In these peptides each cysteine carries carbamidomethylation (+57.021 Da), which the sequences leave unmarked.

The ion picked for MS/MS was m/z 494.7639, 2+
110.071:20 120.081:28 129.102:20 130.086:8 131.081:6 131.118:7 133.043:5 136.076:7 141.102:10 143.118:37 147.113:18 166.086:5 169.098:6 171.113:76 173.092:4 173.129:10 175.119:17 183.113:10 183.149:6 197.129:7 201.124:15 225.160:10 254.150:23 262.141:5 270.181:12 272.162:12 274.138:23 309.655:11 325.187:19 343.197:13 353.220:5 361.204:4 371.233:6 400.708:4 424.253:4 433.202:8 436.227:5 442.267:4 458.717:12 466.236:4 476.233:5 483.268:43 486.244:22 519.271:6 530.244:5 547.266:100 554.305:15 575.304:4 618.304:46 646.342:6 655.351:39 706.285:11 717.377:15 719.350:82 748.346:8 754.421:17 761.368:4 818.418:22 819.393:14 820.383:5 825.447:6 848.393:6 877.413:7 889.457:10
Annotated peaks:
mz,ion
547.266,y(5)
719.350,y(7)
171.113,b(2)
618.304,y(6)
483.268,y(5)-CH4SO
655.351,y(7)-CH4SO
143.118,a(2)
254.150,AVT-H2O internal
274.138,y(5)^2+
818.418,y(8)
754.421,y(8)-CH4SO
175.119,y(1)
201.124,VT internal
554.305,y(6)-CH4SO
343.197,AVTA internal
272.162,AVT internal
270.181,b(3)
309.655,y(6)^2+
889.457,y(9)
141.102,AP-CO internal
173.129,VT-CO internal
183.113,VT-H2O internal
371.233,b(4)
169.098,AP internal
353.220,b(4)-H2O
530.244,y(5)-NH3
436.227,y(9)-H2O^2+
424.253,b(5)-H2O
400.708,y(8)-H2O^2+
173.092,TA internal
442.267,b(5)
Peptide matches:
1. VAVTAPGM[+15.9949]AR: 0.99
Mods: oxidation on M8
Elemental formula: C41H73N13O13S
Theoretical neutral mass: 987.5172 Da
Mass error: -3.9 ppm
Explained intensity: 68%
Bonds covered: 6 of 9
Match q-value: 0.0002
Precursor neutral mass: 987.513 Da
Looks chimeric with: LCAAVEEAK (2+, m/z 495.75): y(1) 147.113, y(4) 476.233, y(5) 575.304, y(6) 646.342, y(7) 717.377, y(8) 877.413

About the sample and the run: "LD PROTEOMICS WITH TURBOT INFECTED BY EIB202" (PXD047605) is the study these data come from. This one is from Scophthalmus maximus. Sample conditions: material: liver lipid droplets; time: 48 hours post-injection; treatment: PBS injection (control). Peptides were generated by digestion with trypsin. How were the spectra acquired? On Q Exactive HF, using HCD.